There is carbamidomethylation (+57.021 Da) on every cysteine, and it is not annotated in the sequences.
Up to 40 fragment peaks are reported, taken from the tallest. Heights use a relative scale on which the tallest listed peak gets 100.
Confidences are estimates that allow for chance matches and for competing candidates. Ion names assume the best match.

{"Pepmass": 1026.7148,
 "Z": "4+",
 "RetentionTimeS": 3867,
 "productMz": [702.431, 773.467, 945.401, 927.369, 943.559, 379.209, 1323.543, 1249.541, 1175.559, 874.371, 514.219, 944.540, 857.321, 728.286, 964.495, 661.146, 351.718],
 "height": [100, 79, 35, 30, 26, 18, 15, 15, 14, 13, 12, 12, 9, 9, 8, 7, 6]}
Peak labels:
- y(3) +GFR, 379.209
- y(6) +PLI, 702.431
- y(6)++, 351.718
- y(7) +A, 773.467
- y(9) +GL, 943.559
- b(9), 874.371
- b(10) +A, 945.401
- b(8)-NH3, 728.286
- b(9)-NH3, 857.321
- b(10)-H2O, 927.369
- int PSVDD, 514.219
Peptide matches:
#1 QEGSSANAEAPSVDDPSNFTIHDAVECDGCGLAPLIGFR (0.60)
#2 other (0.40)

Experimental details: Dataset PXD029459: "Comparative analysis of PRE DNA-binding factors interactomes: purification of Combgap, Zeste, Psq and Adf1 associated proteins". The sample material stems from Drosophila melanogaster. Affinity purification coupled to mass spectrometry was used to identify proteins associated with four Polycomb Response Element DNA-binding factors (Combgap, Psq, Zeste and Adf1) in Drosophila. Nuclear extracts from S2 cells were immunoprecipitated with polyclonal antibodies against each factor or with non-immune rabbit IgG as a control, each in triplicate. Sample conditions: strain: S2 cells; material: nuclear extract; extract: immunoprecipitation eluate. Cleaved with trypsin. Tandem mass spectra were obtained on Orbitrap Fusion Lumos.